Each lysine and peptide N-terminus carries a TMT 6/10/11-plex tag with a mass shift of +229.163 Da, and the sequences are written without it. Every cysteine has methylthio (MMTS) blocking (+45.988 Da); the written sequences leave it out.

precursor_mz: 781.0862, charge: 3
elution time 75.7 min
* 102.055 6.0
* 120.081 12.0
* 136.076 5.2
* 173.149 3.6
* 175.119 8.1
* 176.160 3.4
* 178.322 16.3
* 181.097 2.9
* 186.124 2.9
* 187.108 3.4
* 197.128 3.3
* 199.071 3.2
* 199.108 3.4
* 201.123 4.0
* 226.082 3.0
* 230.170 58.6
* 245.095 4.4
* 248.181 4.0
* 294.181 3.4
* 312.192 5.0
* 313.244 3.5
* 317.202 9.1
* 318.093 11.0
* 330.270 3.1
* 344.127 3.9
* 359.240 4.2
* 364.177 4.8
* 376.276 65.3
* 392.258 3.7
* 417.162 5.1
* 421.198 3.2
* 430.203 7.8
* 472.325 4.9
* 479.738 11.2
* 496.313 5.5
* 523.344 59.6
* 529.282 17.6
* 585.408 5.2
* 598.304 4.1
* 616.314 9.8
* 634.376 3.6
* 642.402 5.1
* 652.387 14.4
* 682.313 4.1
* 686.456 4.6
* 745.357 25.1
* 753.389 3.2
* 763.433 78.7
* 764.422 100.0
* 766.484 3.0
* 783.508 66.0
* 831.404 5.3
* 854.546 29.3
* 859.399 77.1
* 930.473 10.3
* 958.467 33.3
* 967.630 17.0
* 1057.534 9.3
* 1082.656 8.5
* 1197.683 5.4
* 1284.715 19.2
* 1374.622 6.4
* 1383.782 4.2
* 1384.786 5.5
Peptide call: SPDSENVVSDDLAPTLLALR
Estimated probability: 0.99
Lower-ranked matches: none
Modifications: only the fixed ones
Formula: C98[13C]4H170N25[15N]O36
Theoretical neutral mass: 2340.2376 Da
Precursor error: -0.3 ppm
Share of listed intensity explained: 53%
Cleavages seen: 17 of 19
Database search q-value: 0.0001
Source protein: Cardiomyopathy-associated protein 5 (Cmya5, E9QLJ0)
Observed mass: 2340.237 Da
Stretches of unproven order: P2-D3, A18-L19
Fragment matches:
| m/z | ion |
|---|---|
| 102.06 | imm(E) |
| 175.12 | y1 |
| 181.10 | internal PT-18 |
| 187.11 | internal VS |
| 199.11 | internal PT |
| 230.17 | intact tag |
| 294.18 | internal PTL-18 |
| 312.19 | internal PTL |
| 317.20 | b1 |
| 318.09 | internal SDD |
| 359.24 | y3 |
| 392.26 | y7^2 |
| 417.16 | internal VSDD |
| 472.33 | y4 |
| 496.31 | internal PTLLA |
| 529.28 | b3 |
| 585.41 | y5 |
| 598.30 | b4-18 |
| 616.31 | b4 |
| 686.46 | y6 |
| 745.36 | b5 |
| 766.48 | y7-17 |
| 783.51 | y7 |
| 831.40 | a6 |
| 854.55 | y8 |
| 859.40 | b6 |
| 930.47 | a7 |
| 958.47 | b7 |
| 967.63 | y9 |
| 1057.53 | b8 |
| 1082.66 | y10 |
| 1197.68 | y11 |
| 1284.72 | y12 |
| 1374.62 | b11 |
| 1383.78 | y13 |
| 1384.79 | y13 13C |

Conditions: Material from Mus musculus was analysed. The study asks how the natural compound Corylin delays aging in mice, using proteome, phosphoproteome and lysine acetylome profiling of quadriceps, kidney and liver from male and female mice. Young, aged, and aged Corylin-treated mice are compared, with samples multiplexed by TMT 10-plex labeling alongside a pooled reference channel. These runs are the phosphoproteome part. Conditions of this sample: strain: C57BL/6J; material: quadriceps muscle; extract: TiO2 phosphopeptide enrichment (acetyl-lysine flow-through); sex: male; mixed groups: young, aged, aged + Corylin, pooled reference. The sample was digested using trypsin. Which instrument? Orbitrap Fusion Lumos.